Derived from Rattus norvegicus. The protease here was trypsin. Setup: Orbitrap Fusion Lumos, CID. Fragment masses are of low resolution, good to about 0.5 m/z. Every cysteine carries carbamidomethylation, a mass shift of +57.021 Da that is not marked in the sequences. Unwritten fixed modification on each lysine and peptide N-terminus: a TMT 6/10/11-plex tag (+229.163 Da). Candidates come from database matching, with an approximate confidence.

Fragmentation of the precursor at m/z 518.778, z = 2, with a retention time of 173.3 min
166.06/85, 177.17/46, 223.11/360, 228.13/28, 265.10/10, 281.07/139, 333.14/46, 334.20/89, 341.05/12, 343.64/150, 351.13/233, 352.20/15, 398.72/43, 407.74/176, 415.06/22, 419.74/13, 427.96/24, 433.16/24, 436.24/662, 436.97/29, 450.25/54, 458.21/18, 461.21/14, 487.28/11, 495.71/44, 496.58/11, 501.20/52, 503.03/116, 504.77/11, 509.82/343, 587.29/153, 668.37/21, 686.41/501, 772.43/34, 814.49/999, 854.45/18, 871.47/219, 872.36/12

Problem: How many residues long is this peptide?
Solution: Length: 7 residues.

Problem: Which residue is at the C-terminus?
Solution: Phenylalanine, written F.

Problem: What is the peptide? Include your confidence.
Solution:
- DIEVQGF, almost certain

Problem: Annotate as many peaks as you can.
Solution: 166.06 [y1] | 223.11 [y2] | 333.14 [y3-H2O] | 334.20 [y3-NH3] | 351.13 [y3] | 352.20 [y3 13C] | 433.16 [y4-NH3] | 450.25 [y4] | 509.82 [parent-H2O++] | 587.29 [b3] | 668.37 [b4-H2O] | 686.41 [b4] | 814.49 [b5] | 854.45 [b6-NH3] | 871.47 [b6] | 872.36 [b6 13C]

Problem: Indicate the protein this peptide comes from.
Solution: Cytochrome P450 2D3 (Cyp2d3, P12938), residues 384 to 390; the same sequence is also encoded elsewhere (other genes: 1).

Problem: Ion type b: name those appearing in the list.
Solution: b3, b4, b5 and b6.

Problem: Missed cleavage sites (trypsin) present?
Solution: None were missed.

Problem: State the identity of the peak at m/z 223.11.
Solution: The m/z 223.11 peak is y2, meaning the last 2 residues (GF), charge 1+.